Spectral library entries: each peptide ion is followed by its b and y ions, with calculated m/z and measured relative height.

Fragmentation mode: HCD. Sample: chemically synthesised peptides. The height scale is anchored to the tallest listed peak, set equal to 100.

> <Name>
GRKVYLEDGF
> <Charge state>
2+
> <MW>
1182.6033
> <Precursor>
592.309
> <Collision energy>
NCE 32
(166.086, 100) <y1>
(214.130, 3) <b2>
(223.108, 23) <y2>
(338.135, 25) <y3>
(342.225, 5) <b3>
(423.745, 9) <b7++>
(441.293, 19) <b4>
(467.177, 11) <y4>
(481.259, 42) <b8++>
(509.769, 16) <b9++>
(604.357, 23) <b5>
(717.441, 36) <b6>
(846.483, 88) <b7>
(961.510, 16) <b8>
(1018.532, 25) <b9>

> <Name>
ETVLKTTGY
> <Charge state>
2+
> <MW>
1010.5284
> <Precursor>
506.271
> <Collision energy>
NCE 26
(182.081, 44) <y1>
(231.098, 18) <b2>
(239.103, 40) <y2>
(330.166, 6) <b3>
(340.150, 6) <y3>
(341.692, 5) <y6++>
(391.226, 19) <y7++>
(441.198, 10) <y4>
(441.750, 3) <y8++>
(443.250, 2) <b4>
(569.293, 100) <y5>
(682.377, 84) <y6>
(773.440, 2) <b7>
(781.445, 41) <y7>
(830.462, 3) <b8>
(882.493, 3) <y8>

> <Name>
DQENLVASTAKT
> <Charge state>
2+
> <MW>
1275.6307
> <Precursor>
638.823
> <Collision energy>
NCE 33
(120.066, 3) <y1>
(244.093, 100) <b2>
(248.160, 31) <y2>
(319.198, 13) <y3>
(373.135, 22) <b3>
(420.245, 15) <y4>
(487.178, 16) <b4>
(507.277, 30) <y5>
(578.314, 56) <y6>
(600.262, 20) <b5>
(677.383, 41) <y7>
(699.331, 2) <b6>
(770.368, 1) <b7>
(790.467, 13) <y8>
(904.510, 19) <y9>
(1033.552, 24) <y10>

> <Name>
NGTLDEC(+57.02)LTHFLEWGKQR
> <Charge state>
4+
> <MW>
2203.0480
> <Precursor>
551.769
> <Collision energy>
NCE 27
(172.072, 11) <b2>
(175.119, 1) <y1>
(273.119, 8) <b3>
(303.178, 1) <y2>
(337.690, 12) <y5++>
(402.212, 1) <y6++>
(434.563, 2) <y10+++>
(488.294, 8) <y4>
(525.601, 14) <y12+++>
(532.288, 8) <y8++>
(568.616, 21) <y13+++>
(600.817, 11) <y9++>
(606.958, 100) <y14+++>
(644.653, 82) <y15+++>
(651.341, 21) <y10++>
(674.373, 8) <y5>
(678.335, 27) <y16+++>
(697.342, 21) <y17+++>
(707.883, 13) <y11++>
(787.898, 20) <y12++>
(803.416, 2) <y6>
(852.420, 14) <y13++>
(909.933, 41) <y14++>
(916.500, 2) <y7>
(966.475, 7) <y15++>

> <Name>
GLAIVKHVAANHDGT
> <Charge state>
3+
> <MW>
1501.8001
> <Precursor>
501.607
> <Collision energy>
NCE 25
(120.066, 1) <y1>
(171.113, 29) <b2>
(177.087, 1) <y2>
(242.150, 17) <b3>
(355.234, 4) <b4>
(360.232, 6) <b7++>
(392.683, 5) <y8++>
(409.766, 10) <b8++>
(429.173, 3) <y4>
(454.302, 2) <b5>
(461.212, 6) <y9++>
(525.260, 8) <y10++>
(543.216, 3) <y5>
(574.794, 27) <y11++>
(606.354, 4) <b12++>
(614.253, 9) <y6>
(631.336, 33) <y12++>
(663.867, 3) <b13++>
(666.855, 100) <y13++>
(685.290, 17) <y7>
(692.378, 2) <b14++>
(719.456, 5) <b7>
(784.358, 4) <y8>
(921.417, 4) <y9>

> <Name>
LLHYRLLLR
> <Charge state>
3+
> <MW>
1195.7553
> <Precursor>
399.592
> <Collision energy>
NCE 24
(175.119, 3) <y1>
(227.175, 3) <b2>
(288.203, 1) <y2>
(335.740, 1) <y5++>
(364.234, 3) <b3>
(417.271, 19) <y6++>
(485.801, 100) <y7++>
(514.371, 1) <y4>
(542.343, 41) <y8++>
(796.483, 1) <b6>

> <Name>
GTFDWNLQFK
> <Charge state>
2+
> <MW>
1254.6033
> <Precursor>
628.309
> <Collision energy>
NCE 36
(147.113, 48) <y1>
(159.076, 45) <b2>
(294.181, 99) <y2>
(306.145, 2) <b3>
(418.227, 1) <y6++>
(421.172, 12) <b4>
(422.240, 55) <y3>
(535.324, 73) <y4>
(607.251, 4) <b5>
(649.367, 89) <y5>
(835.446, 100) <y6>
(950.473, 93) <y7>
(1097.542, 21) <y8>

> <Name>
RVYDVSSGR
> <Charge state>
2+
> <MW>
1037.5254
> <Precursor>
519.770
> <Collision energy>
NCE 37
(175.119, 100) <y1>
(232.140, 9) <y2>
(256.177, 4) <b2>
(406.204, 9) <y4>
(419.240, 7) <b3>
(505.273, 98) <y5>
(534.267, 86) <b4>
(620.300, 13) <y6>
(633.336, 18) <b5>
(720.367, 19) <b6>
(783.363, 42) <y7>
(807.400, 10) <b7>
(864.421, 19) <b8>
(882.432, 50) <y8>

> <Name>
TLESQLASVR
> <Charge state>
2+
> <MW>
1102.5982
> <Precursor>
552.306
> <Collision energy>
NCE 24
(175.119, 6) <y1>
(215.139, 56) <b2>
(274.187, 3) <y2>
(344.182, 14) <b3>
(361.219, 18) <y3>
(431.214, 4) <b4>
(432.257, 24) <y4>
(445.241, 5) <y8++>
(501.783, 6) <y9++>
(545.341, 21) <y5>
(559.272, 4) <b5>
(672.356, 4) <b6>
(673.399, 12) <y6>
(743.393, 3) <b7>
(760.431, 48) <y7>
(889.474, 100) <y8>